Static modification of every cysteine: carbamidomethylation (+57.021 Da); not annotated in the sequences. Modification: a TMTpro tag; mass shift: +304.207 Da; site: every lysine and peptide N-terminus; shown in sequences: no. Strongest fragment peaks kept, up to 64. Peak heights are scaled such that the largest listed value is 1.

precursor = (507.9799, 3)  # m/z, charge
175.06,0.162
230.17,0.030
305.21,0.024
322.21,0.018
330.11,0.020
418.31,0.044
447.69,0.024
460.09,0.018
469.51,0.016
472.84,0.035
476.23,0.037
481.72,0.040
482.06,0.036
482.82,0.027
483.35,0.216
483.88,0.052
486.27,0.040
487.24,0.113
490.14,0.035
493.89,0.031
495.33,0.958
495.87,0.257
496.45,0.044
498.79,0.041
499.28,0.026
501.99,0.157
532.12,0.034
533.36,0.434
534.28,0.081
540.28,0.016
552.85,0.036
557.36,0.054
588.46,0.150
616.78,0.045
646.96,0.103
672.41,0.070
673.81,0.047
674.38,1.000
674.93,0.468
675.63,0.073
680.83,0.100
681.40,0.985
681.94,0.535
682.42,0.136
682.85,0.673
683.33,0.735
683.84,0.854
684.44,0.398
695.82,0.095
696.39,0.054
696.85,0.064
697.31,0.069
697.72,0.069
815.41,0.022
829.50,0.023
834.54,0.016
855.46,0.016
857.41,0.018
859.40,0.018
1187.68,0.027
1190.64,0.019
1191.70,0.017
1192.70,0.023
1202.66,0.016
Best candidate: LDKPLGDR - 0.99
PTMs: only the fixed ones | Molecular formula: C55[13C]14H118N14[15N]4O19 | Monoisotopic mass: 1520.9172 Da | Intensity explained: 33% | Bonds covered: 6 of 7 | Source protein: Large membrane protein (KY5_2145, A0A291Q6P5) | Protein positions: 477-484 | Organism: Streptomyces formicae | Residues whose order the peaks leave open: G6-D7
Ion assignments: 674.38: b7^2; 495.33: y6^2; 533.36: b2; 483.35: b3^2; 175.06: y1; 501.99: precursor-H2O^3; 588.46: b5^2; 534.28: b2 13C; 557.36: y5; 418.31: b1; 486.27: y6-H2O^2; 552.85: y7^2; 532.12: b4^2

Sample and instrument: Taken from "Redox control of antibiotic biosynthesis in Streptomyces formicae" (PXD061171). Taxon: Streptomyces formicae. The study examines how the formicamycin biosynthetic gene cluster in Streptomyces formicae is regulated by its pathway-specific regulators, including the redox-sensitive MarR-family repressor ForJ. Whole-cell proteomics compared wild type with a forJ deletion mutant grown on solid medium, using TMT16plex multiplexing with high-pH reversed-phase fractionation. Conditions of this sample: material: whole-cell biomass; medium: SFM agar; time: 5 days growth. Digestion of the proteins employed trypsin. Recorded with CID fragmentation (instrument: Orbitrap Eclipse). Expect fragment mass errors of up to 0.5 m/z.